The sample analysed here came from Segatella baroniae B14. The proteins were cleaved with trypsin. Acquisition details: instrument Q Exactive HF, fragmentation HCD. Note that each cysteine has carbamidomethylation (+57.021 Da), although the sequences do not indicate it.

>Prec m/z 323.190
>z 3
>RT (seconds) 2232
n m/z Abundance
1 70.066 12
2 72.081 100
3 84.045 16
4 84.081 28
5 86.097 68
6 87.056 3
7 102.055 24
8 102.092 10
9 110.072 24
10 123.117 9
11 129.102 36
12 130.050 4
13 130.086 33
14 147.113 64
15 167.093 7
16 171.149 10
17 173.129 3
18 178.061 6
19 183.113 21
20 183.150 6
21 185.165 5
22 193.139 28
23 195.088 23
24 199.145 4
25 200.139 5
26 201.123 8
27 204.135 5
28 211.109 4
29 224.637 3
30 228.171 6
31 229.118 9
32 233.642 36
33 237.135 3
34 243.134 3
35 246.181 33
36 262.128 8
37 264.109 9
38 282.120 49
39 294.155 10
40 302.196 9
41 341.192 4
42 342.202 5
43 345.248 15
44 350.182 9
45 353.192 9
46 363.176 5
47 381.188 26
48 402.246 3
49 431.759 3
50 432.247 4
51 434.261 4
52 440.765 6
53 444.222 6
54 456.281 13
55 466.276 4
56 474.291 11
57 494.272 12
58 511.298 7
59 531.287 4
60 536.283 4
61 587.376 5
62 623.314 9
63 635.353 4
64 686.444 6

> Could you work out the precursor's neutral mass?
Take the m/z, subtract 1.00728, multiply what remains by 3, and you get 966.548 Da.

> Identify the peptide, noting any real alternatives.
SGHVLEVVK
ID confidence: 99%

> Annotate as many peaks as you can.
72.081  V immonium
84.045  E-H2O immonium
84.081  K-NH3 immonium
86.097  L/I immonium
102.055  E immonium
110.072  H immonium
129.102  y1-H2O
130.086  y1-NH3
147.113  y1
167.093  internal GH-CO
171.149  internal VV-CO
173.129  y3 2+
195.088  internal GH
199.145  internal VV
201.123  internal EV-CO
211.109  internal EV-H2O
228.171  y2-H2O
229.118  internal EV
237.135  internal HV
243.134  internal LE
246.181  y2
264.109  b3-H2O
282.120  b3
294.155  internal GHV
342.202  internal VLE
345.248  y3
353.192  a4
363.176  b4-H2O
381.188  b4
431.759  y8-H2O 2+
440.765  y8 2+
456.281  y4-H2O
466.276  a5
474.291  y4
494.272  b5
587.376  y5
623.314  b6
686.444  y6

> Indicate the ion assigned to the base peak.
For m/z 72.081, the assignment is V immonium: the immonium ion of valine.

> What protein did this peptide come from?
K(+)-insensitive pyrophosphate-energized proton pump (hppA, D8DTW4), residues 395 to 403.